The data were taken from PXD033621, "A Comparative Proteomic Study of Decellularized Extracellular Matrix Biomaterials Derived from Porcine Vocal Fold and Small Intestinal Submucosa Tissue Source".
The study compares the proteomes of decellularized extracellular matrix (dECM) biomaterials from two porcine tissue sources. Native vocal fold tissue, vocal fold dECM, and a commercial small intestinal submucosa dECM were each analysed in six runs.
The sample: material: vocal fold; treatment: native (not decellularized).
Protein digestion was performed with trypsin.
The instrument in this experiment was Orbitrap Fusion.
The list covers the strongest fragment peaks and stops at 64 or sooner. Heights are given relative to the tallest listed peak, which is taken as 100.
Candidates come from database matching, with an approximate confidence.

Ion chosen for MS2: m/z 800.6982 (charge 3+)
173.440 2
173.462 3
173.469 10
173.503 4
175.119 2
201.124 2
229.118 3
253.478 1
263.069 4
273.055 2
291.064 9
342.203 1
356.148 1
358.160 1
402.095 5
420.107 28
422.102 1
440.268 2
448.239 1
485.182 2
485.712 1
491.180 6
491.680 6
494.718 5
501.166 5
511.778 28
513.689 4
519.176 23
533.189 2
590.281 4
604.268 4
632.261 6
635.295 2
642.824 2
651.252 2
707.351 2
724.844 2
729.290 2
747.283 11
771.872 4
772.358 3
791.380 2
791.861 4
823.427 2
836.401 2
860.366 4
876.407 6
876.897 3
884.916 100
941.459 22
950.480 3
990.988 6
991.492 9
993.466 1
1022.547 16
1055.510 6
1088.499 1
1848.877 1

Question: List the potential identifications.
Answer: C[Carboxymethyl]EEVIPEEEFDPQNSRPAPR [0.99]

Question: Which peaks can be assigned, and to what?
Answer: 175.12 -> y1 | 201.12 -> int(EV-CO) | 229.12 -> int(EV) | 263.07 -> a2 | 273.06 -> b2-H2O | 291.06 -> b2 | 342.20 -> y6++ | 356.15 -> int(PEE) | 358.16 -> int(EEV) | 402.10 -> b3-H2O | 420.11 -> b3 | 440.27 -> y4 | 491.18 -> a4 | 501.17 -> b4-H2O | 511.78 -> y9++ | 519.18 -> b4 | 604.27 -> a5 | 632.26 -> b5 | 642.82 -> y11++ | 707.35 -> y12++ | 747.28 -> int(PEEEFD) | 771.87 -> y13++ | 836.40 -> y14++ | 876.41 -> y15-NH3++ | 884.92 -> y15++ | 941.46 -> y16++ | 990.99 -> y17++ | 991.49 -> y17++ isotope | 1022.55 -> y9 | 1055.51 -> y18++

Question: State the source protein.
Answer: Latent-transforming growth factor beta-binding protein 2 (LTBP2, A0A8D0YVI7), residues 213 to 232; the same sequence is also encoded elsewhere (other genes: 6).

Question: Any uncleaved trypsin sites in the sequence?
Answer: None.